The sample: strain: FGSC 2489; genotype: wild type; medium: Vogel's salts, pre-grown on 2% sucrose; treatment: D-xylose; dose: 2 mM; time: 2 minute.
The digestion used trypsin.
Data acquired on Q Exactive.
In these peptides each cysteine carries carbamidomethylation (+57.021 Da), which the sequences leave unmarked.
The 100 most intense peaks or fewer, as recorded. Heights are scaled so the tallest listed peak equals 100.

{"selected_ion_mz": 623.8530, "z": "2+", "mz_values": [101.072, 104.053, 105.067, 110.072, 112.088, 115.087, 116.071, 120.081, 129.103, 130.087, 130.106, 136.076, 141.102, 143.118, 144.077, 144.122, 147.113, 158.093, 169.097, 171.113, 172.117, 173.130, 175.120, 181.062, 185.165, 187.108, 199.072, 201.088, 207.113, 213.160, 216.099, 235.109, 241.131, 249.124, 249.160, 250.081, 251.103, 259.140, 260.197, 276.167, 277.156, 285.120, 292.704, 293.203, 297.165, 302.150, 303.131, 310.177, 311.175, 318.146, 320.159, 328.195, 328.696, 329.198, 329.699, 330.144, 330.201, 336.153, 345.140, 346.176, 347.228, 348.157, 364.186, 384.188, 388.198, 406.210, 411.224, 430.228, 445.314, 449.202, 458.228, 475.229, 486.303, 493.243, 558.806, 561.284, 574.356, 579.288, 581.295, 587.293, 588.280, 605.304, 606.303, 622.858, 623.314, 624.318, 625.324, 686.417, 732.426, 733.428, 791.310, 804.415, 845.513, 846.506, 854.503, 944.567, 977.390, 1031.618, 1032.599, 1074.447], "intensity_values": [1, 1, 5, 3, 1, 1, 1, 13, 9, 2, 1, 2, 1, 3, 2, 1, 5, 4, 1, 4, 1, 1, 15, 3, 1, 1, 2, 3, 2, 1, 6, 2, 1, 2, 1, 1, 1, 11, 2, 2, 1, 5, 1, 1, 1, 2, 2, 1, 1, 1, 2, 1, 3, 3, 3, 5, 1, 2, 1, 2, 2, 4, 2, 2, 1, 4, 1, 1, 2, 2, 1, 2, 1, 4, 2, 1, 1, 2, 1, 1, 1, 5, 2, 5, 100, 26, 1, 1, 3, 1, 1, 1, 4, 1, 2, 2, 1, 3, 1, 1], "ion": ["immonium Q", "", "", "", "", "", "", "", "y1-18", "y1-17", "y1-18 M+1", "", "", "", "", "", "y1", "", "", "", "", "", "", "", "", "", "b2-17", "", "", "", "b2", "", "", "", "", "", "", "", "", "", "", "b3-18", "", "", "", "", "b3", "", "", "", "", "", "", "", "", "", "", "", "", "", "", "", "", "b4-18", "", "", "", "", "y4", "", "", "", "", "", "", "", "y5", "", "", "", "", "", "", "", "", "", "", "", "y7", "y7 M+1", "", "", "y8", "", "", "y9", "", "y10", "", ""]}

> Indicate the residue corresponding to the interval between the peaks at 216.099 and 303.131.
Subtraction gives 87.032, which matches the residue mass of serine (S) (87.032).

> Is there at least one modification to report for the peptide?
No, nothing to report.

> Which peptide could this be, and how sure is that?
{"SQSVISAEGLKK": "almost certain"}

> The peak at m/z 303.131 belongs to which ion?
The signal at m/z 303.131 corresponds to b3, namely the first 3 residues (SQS), charge 1+.

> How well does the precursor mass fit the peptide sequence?
Error -1.1 ppm vs. calculated m/z 623.8537.

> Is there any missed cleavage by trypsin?
The enzyme failed to cut after K11, giving a count of 1.

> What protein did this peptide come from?
Uncharacterized protein (NCU03830, Q7S7R3), residues 315 to 326.